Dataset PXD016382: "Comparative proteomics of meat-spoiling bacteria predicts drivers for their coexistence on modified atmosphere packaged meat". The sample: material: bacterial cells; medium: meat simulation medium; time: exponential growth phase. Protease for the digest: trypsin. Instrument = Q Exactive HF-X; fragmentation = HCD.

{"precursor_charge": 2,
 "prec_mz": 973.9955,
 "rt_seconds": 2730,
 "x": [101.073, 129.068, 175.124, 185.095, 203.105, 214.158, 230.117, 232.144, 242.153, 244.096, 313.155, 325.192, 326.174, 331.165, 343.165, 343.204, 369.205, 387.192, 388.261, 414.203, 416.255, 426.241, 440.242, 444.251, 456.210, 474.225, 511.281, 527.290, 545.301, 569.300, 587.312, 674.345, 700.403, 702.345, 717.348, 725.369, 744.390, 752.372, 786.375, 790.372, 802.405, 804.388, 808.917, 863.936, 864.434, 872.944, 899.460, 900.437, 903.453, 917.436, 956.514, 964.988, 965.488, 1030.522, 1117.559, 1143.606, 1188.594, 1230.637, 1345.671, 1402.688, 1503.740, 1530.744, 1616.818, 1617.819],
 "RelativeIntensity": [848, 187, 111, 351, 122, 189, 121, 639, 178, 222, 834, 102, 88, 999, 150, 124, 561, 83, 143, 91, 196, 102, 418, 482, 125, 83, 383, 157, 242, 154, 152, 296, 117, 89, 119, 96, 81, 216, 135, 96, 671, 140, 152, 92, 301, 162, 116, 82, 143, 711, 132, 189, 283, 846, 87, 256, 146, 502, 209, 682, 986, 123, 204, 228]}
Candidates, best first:
  TTQITGDSIIDQYAAHGR - 99%
Formula: C82H131N25O30 | Matched intensity: 86% | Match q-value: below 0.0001
Ions assigned:
331.165	b3
1503.740	y14
101.073	immonium Q
1030.522	y9
313.155	b3-H2O
917.436	y8
1402.688	y13
802.405	y7
232.144	y2
369.205	y3
1230.637	y11
444.251	b4
440.242	y4
511.281	y5
185.095	b2-H2O
864.434	y16-NH3²⁺
674.345	y6
965.488	p-NH3²⁺
1143.606	y10
545.301	b5
1617.819	y15 13C
244.096	int(DQ)
752.372	y14²⁺
1345.671	y12
1616.818	y15
416.255	a4
214.158	int(QI-CO)
964.988	p-H2O²⁺
242.153	int(QI)
872.944	y16²⁺
527.290	b5-H2O
808.917	y15²⁺
804.388	b8
786.375	b8-H2O
343.204	int(TQI)
203.105	b2
230.117	int(TQ)
717.348	b7
899.460	b9-H2O
426.241	b4-H2O
325.192	int(TQI-H2O)
863.936	y16-H2O²⁺
387.192	int(ITGD)
900.437	b9-NH3